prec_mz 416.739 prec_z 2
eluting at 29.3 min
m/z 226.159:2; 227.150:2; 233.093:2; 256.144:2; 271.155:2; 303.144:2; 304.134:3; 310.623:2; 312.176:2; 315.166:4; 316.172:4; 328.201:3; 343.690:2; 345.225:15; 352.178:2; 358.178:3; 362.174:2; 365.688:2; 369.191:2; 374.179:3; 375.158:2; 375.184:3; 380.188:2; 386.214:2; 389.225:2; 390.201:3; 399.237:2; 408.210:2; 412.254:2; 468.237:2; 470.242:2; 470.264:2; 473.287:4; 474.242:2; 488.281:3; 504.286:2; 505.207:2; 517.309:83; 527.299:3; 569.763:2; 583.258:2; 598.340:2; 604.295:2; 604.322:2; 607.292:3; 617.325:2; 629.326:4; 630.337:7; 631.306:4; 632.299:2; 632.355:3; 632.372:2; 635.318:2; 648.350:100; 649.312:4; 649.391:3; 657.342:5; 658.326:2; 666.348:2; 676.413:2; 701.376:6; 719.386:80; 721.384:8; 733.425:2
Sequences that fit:
1) LAMTAAVR: high, 98%
Modifications: none
Backbone bonds with an ion: 4 of 7
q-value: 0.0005
Protein: Class II fructose-1,6-bisphosphate aldolase (CE91St7_19430, A0A076IW67)
Residues the ladder does not order: T4-A5, A6-R8
Assigned peaks:
304.13 int(AMT)
316.17 b3
328.20 y3-NH3
345.23 y3
399.24 y4-NH3
470.24 b5-H2O
517.31 y5
630.34 y6-H2O
648.35 y6
701.38 y7-H2O
719.39 y7

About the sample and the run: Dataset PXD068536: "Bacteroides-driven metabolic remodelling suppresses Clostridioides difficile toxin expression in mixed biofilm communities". The sample was obtained from Phocaeicola dorei CL02T00C15. Sample details: strain: CL02T00C15; medium: SAB+ broth. Proteins were subjected to digestion with trypsin. Measured on timsTOF Pro.